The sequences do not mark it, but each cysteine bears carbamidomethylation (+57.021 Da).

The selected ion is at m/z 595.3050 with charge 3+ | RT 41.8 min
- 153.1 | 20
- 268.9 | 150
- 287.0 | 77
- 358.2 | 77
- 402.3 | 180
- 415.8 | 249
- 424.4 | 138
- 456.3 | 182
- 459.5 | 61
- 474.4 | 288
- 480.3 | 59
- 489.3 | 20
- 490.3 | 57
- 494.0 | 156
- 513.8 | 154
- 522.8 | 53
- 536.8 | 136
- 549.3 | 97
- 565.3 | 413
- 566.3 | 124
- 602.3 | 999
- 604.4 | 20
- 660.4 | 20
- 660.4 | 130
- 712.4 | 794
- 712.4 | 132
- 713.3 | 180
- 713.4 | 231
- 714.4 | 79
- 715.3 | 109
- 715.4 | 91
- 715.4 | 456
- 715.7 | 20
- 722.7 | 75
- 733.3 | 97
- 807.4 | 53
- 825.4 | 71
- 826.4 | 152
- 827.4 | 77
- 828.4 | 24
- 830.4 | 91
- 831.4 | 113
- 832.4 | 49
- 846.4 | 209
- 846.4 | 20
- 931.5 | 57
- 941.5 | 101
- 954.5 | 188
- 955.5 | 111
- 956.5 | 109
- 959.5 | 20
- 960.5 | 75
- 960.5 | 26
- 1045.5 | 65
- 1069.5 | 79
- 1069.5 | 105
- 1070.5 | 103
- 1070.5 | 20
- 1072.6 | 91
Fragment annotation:
| m/z | ion |
|---|---|
| 565.3 | y4 |
| 712.4 | y5 +F |
| 825.4 | y6 +L |
| 954.5 | y7 +E |
| 1069.5 | y8 +D |
| 402.3 | b4 |
| 489.3 | b5 +S |
| 602.3 | b6 +I |
| 715.4 | b7 +I |
| 358.2 | b7++ |
| 830.4 | b8 +D |
| 415.8 | b8++ |
| 959.5 | b9 +E |
| 480.3 | b9++ |
| 1072.6 | b10 +L |
| 536.8 | b10++ |
| 807.4 | y6-H2O |
| 941.5 | b9-H2O |
| 566.3 | y4 13C |
| 955.5 | y7 13C |
Ranking:
  SRASSIIDELFQDRF (confidence 0.99)
Theoretical neutral mass: 1782.8901 Da
Precursor error: +1.7 ppm
Intensity explained: 53%
Bonds covered: 8 of 14
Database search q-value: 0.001
From protein: Clusterin (CLU, P10909)
Organism: Homo sapiens
Neutral mass: 1782.893 Da

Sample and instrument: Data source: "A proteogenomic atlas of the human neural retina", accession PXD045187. Taxonomy: Homo sapiens. Sample conditions: material: neural retina; clinical group: healthy (no visual impairment). Enzyme used for proteolysis: chymotrypsin. Instrument = timsTOF Pro 2. Fragment tolerance: 0.5 m/z.